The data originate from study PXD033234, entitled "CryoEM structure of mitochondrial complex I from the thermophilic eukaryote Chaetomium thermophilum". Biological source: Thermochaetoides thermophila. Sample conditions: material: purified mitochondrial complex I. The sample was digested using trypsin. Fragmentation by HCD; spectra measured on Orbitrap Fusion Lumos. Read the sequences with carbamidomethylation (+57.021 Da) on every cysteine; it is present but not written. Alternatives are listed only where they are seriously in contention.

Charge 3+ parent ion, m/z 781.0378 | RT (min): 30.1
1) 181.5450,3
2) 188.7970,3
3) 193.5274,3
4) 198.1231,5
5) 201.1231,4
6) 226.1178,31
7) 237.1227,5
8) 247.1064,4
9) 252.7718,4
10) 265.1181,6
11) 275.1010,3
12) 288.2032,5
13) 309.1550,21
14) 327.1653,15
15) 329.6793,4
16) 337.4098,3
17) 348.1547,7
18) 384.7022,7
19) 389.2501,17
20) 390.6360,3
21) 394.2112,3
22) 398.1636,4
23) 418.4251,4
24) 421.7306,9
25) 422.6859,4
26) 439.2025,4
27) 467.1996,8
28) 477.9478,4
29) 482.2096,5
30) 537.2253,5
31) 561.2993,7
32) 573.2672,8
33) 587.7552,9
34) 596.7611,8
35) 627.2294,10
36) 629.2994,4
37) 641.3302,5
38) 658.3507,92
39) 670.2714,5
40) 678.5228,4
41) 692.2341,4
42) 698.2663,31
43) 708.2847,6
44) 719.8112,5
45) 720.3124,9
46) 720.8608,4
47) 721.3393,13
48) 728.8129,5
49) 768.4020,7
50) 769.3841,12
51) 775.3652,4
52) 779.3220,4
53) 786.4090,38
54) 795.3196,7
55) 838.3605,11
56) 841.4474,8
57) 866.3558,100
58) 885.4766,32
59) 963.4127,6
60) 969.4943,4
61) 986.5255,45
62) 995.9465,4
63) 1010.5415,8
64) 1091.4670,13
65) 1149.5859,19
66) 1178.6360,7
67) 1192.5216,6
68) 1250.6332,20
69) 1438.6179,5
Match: SAGGGHCAPAPQTYTVQPGDTLR (prob. 0.99)
Elemental formula: C98H153N31O34S
Calculated monoisotopic mass: 2340.0917 Da
Matched intensity: 84%
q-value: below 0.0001
From protein: LysM domain-containing protein (CTHT_0025200, G0S5W8)
Organism: Chaetomium thermophilum
Precursor neutral mass: 2340.092 Da
Fragment ions:
m/z 198.1231: int(PQ-CO)
m/z 201.1231: int(TV)
m/z 226.1178: int(PQ)
m/z 237.1227: int(TY-CO)
m/z 247.1064: int(TY-H2O)
m/z 265.1181: int(TY)
m/z 288.2032: y2
m/z 309.1550: int(PQT-H2O)
m/z 327.1653: int(PQT)
m/z 329.6793: y6^2
m/z 384.7022: y7-H2O^2
m/z 389.2501: y3
m/z 394.2112: int(PAPQ)
m/z 398.1636: b9^2
m/z 439.2025: a6
m/z 467.1996: b6
m/z 482.2096: b11^2
m/z 561.2993: y5
m/z 587.7552: b13-H2O^2
m/z 596.7611: b13^2
m/z 627.2294: b7
m/z 641.3302: y6-NH3
m/z 658.3507: y6
m/z 670.2714: a8
m/z 698.2663: b8
m/z 719.8112: b15-H2O^2
m/z 720.3124: b15-H2O^2 M+1
m/z 728.8129: b15^2
m/z 768.4020: y7-H2O
m/z 769.3841: y7-NH3
m/z 775.3652: prec-NH3^3
m/z 786.4090: y7
m/z 795.3196: b9
m/z 838.3605: a10
m/z 866.3558: b10
m/z 885.4766: y8
m/z 963.4127: b11
m/z 969.4943: y9-NH3
m/z 986.5255: y9
m/z 1091.4670: b12
m/z 1149.5859: y10
m/z 1192.5216: b13
m/z 1250.6332: y11
m/z 1438.6179: b15-H2O